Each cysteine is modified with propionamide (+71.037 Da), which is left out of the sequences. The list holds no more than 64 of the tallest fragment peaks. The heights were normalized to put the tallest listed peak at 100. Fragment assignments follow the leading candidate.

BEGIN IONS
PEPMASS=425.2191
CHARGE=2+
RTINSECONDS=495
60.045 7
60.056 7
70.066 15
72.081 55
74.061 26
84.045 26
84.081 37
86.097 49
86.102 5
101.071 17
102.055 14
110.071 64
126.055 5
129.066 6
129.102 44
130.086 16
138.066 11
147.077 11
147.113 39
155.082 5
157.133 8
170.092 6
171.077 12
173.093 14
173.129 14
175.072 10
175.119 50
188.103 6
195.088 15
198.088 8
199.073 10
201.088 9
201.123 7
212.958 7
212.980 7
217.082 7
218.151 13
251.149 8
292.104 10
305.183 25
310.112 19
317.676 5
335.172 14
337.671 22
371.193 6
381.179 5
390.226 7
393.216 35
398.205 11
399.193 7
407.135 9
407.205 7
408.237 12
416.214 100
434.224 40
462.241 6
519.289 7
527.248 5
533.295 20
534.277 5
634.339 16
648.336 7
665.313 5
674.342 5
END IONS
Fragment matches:
y1	147.113
y2	218.151
y3	305.183
y4	434.224
y5	533.295
y6	634.339
y6++	317.676
b4	416.214
y1-H2O	129.102
y1-NH3	130.086
y2-NH3	201.123
b2-H2O	198.088
b2-NH3	199.073
b4-H2O	398.205
b4-NH3	399.193
b5-H2O	527.248
a1	101.071
a2	188.103
Imm-S	60.045
Imm-V	72.081
Imm-T	74.061
Imm-E-H2O	84.045
Imm-K-NH3	84.081
Imm-E	102.055
Best candidate: QSTVESAK
Match probability: 0.99
Alternative assignments: nothing close
PTMs: none
Elemental formula: C34H60N10O15
Calculated monoisotopic mass: 848.4240 Da
Share of listed intensity explained: 51%
Bond coverage: 6 of 7
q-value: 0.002
Order not fixed by the main ion series: Q1-S2

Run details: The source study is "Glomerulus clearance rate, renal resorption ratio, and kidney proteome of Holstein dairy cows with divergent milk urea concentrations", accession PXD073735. Sampled organism(s): Bos taurus. Sample conditions: strain: German Holstein; material: kidney cortex and medulla; medium: total mixed ration, 15% crude protein. For digestion, trypsin was used. Measurements were performed with Q Exactive HF as the instrument.